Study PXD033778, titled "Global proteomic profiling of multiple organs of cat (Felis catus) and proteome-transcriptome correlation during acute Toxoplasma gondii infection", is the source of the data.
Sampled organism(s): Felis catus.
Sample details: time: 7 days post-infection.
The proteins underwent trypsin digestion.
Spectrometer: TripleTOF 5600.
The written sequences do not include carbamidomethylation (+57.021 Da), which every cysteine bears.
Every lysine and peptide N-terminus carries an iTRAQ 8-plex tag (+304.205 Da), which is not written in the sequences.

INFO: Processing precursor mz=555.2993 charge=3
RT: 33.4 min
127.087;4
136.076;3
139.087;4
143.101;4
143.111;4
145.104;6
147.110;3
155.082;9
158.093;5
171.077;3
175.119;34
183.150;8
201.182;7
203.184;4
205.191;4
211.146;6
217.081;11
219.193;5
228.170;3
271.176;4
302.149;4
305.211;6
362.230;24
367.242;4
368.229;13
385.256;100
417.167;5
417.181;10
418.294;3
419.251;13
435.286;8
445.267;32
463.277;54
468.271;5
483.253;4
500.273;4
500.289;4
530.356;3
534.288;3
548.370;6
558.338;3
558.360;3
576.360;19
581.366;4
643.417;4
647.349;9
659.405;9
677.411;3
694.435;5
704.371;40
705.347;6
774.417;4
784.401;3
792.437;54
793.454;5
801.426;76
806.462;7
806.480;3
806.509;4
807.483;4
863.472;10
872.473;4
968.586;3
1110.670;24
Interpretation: GTITDAPGFDPLR, probability 0.99
PTMs: only the fixed ones; Mass error: -7.4 ppm; Bond coverage: 11 of 12; Observed mass: 1662.876 Da; Residues the ladder does not order: P11-L12
Fragment annotation:
m/z 127.087: int. PG-CO
m/z 155.082: int. PG
m/z 158.093: y1-NH3
m/z 175.119: y1
m/z 183.150: int. PL-CO
m/z 211.146: int. PL
m/z 217.081: int. TD
m/z 271.176: y2-NH3
m/z 302.149: int. PGF
m/z 305.211: intact tag
m/z 362.230: b1
m/z 367.242: y3-H2O
m/z 368.229: y3-NH3
m/z 385.256: y3
m/z 435.286: a2
m/z 445.267: b2-H2O
m/z 463.277: b2
m/z 483.253: y4-NH3
m/z 500.289: y4
m/z 548.370: a3
m/z 558.360: b3-H2O
m/z 576.360: b3
m/z 647.349: y5
m/z 659.405: b4-H2O
m/z 677.411: b4
m/z 704.371: y6
m/z 774.417: b5-H2O
m/z 784.401: y7-NH3
m/z 792.437: b5
m/z 801.426: y7
m/z 863.472: b6
m/z 872.473: y8